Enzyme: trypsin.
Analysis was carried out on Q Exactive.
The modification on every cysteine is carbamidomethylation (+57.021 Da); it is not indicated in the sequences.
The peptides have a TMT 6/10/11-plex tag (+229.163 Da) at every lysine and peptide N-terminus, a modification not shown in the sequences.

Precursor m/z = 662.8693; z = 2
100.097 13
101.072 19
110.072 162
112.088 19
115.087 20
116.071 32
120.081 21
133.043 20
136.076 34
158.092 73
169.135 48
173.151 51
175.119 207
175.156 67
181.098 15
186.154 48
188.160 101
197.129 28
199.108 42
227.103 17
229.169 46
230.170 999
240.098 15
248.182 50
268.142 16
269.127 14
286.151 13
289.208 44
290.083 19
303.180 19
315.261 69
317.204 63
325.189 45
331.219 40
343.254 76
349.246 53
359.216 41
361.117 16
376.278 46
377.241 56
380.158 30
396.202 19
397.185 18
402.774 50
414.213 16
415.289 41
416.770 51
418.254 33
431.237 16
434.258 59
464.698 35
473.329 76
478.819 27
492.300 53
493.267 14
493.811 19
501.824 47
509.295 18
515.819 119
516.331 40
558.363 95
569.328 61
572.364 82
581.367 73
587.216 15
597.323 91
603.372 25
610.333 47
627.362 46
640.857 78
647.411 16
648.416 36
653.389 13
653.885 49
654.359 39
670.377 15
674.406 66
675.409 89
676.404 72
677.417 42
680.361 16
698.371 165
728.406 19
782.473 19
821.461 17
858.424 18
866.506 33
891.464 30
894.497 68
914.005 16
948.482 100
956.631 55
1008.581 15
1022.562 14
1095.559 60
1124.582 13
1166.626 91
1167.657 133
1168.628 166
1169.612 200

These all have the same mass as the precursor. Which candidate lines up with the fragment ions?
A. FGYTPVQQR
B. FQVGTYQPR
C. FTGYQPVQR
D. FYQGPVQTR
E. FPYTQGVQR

Choice A (FGYTPVQQR).

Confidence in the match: 90%
Ions assigned: 230.170 -> tag ion; 175.119 -> y1+; 698.371 -> b4+; 948.482 -> y8+; 597.323 -> b3+; 158.092 -> y1-NH3+; 894.497 -> b6+; 569.328 -> a3+; 434.258 -> b2+; 377.241 -> b1+; 349.246 -> a1+; 610.333 -> y5-NH3+; 627.362 -> y5+; 325.189 -> int(PVQ); 654.359 -> prec-NH3++; 136.076 -> imm. Y; 891.464 -> y7+; 120.081 -> imm. F; 728.406 -> y6+; 101.072 -> imm. Q; 112.088 -> imm. R-NH3; 303.180 -> y2+; 431.237 -> y3+; 680.361 -> b4-H2O+; 414.213 -> y3-NH3+; 670.377 -> a4+; 1022.562 -> b7+; 286.151 -> y2-NH3+